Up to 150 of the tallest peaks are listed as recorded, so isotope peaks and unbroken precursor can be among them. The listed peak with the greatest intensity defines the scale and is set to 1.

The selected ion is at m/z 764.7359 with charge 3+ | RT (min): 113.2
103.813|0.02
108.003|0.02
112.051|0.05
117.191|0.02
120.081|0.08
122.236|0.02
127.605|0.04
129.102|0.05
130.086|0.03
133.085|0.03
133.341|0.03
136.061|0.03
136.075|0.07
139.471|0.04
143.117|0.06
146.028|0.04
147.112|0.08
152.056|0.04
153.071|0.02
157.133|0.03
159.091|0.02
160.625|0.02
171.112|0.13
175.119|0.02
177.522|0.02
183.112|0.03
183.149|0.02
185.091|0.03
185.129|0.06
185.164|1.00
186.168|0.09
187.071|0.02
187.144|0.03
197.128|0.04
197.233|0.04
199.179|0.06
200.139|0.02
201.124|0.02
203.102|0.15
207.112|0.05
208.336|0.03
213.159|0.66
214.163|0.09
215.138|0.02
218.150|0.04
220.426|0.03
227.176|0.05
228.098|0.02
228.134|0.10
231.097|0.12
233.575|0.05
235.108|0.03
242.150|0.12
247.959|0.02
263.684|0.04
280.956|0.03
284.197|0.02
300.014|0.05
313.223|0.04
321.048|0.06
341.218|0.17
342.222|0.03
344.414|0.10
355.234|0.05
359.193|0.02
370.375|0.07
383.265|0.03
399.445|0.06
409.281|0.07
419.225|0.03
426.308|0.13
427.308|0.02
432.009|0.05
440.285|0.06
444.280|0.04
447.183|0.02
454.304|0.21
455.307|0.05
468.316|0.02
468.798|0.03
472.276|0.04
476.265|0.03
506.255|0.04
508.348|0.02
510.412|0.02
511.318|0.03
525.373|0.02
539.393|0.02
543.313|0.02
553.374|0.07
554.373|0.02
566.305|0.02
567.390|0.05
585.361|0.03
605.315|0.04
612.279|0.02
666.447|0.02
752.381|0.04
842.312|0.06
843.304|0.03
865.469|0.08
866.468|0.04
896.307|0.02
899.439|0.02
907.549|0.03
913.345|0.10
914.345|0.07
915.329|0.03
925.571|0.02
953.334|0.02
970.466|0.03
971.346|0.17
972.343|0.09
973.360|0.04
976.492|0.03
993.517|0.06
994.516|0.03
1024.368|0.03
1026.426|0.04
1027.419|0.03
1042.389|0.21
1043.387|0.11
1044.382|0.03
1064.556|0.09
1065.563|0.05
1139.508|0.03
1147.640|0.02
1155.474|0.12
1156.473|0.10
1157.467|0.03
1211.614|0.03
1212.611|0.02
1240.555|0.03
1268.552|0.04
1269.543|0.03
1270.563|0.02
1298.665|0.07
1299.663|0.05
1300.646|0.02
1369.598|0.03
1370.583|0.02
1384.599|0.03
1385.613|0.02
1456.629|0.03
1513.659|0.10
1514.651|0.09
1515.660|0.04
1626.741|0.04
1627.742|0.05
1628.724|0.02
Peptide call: LVLGAVILGSTLLAGC[Glutathione]SSNAK
Estimated probability: 0.90
Close rivals: nothing close
Mods: glutathionylation on C16 | Calculated mass: 2291.1865 Da | Matched intensity: 58% | Cleavages seen: 16 of 20 | Precursor neutral mass: 2291.186 Da
Peak assignments:
- y1-18, 129.102
- y1-17, 130.086
- int. LG-28, 143.117
- y1, 147.112
- int. LA-28, 157.133
- int. LG, 171.112
- int. LA, 185.129
- a2, 185.164
- a2 isotope, 186.168
- int. TL-28, 187.144
- int. TL-18, 197.128
- int. IL-28, 199.179
- y2-18, 200.139
- y2-17, 201.124
- b2, 213.159
- b2 isotope, 214.163
- int. TL, 215.138
- y2, 218.150
- int. IL, 227.176
- int. GAV, 228.134
- int. LGA, 242.150
- int. AVI, 284.197
- int. VLGA, 341.218
- int. VLGA isotope, 342.222
- int. LLAG, 355.234
- int. LGST, 359.193
- b4, 383.265
- y4, 419.225
- a5, 426.308
- a5 isotope, 427.308
- b5, 454.304
- b5 isotope, 455.307
- y5, 506.255
- a6, 525.373
- b6, 553.374
- b6 isotope, 554.373
- b7, 666.447
- y6-18, 896.307
- y7-18, 953.334
- y7, 971.346
- y7 isotope, 972.343
- y8-18, 1024.368
- y8, 1042.389
- y8 isotope, 1043.387
- y8 2nd isotope, 1044.382
- y9, 1155.474
- y9 isotope, 1156.473
- y9 2nd isotope, 1157.467
- y10, 1268.552
- y11, 1369.598
- y12, 1456.629
- y13, 1513.659
- y13 isotope, 1514.651
- y13 2nd isotope, 1515.660
- y14, 1626.741
- y14 isotope, 1627.742

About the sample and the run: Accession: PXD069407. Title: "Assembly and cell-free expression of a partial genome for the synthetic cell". Proteolysis: trypsin. Mass spectrometer used: Q Exactive.